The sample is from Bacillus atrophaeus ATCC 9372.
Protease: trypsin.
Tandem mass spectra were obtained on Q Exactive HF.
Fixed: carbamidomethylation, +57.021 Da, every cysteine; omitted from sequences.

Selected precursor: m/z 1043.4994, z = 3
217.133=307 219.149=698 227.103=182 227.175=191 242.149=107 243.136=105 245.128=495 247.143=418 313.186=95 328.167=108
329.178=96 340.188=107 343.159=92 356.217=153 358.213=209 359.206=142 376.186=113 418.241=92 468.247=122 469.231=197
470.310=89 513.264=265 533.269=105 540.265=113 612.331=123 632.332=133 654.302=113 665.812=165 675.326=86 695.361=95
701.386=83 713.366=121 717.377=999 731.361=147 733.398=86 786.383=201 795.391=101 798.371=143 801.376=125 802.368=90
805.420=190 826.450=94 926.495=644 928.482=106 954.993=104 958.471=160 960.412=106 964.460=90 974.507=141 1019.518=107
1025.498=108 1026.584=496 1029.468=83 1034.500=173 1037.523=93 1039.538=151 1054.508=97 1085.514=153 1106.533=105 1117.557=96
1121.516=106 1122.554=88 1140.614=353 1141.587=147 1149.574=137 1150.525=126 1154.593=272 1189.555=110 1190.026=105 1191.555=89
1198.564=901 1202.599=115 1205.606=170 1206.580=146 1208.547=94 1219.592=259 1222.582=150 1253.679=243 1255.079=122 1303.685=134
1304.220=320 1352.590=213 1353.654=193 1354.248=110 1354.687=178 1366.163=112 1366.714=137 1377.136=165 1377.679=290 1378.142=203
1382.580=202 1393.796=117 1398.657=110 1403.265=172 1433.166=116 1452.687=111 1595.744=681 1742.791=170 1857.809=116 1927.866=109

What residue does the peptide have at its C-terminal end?
Lysine, K.

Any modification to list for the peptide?
No, there is none to report.

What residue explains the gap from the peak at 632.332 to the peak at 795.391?
The gap comes to 163.059. The residue that fits is tyrosine (Y), residue mass 163.063.

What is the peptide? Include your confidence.
FVEPFLPELEANFPEFTYYYVDRDK
Est. probability: 0.99

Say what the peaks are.
418.241 y3, 533.269 y4, 632.332 y5, 795.391 y6, 958.471 y7, 1121.516 y8, 1222.582 y9, 1595.744 y12, 798.371 y12(2+), 1742.791 y13, 1927.866 y15, 964.460 y15(2+), 1085.514 y17(2+), 1198.564 y19(2+), 1255.079 y20(2+), 1377.136 y22(2+), 247.143 b2, 376.186 b3, 733.398 b6, 1352.590 y10-17, 1189.555 y19-18(2+), 1190.026 y19-17(2+), 1433.166 y23-17(2+), 219.149 a2, 340.188 int(LPE), 358.213 int(PFL), 469.231 int(PELE), 540.265 int(PELEA)
Apparently also in the isolation window: VAAEAAVTGDYQTALLAMTINPLVPSDTVAK (3+), giving 242.149 b3, 513.264 b6, 612.331 b7, 717.377 y7, 1026.584 y10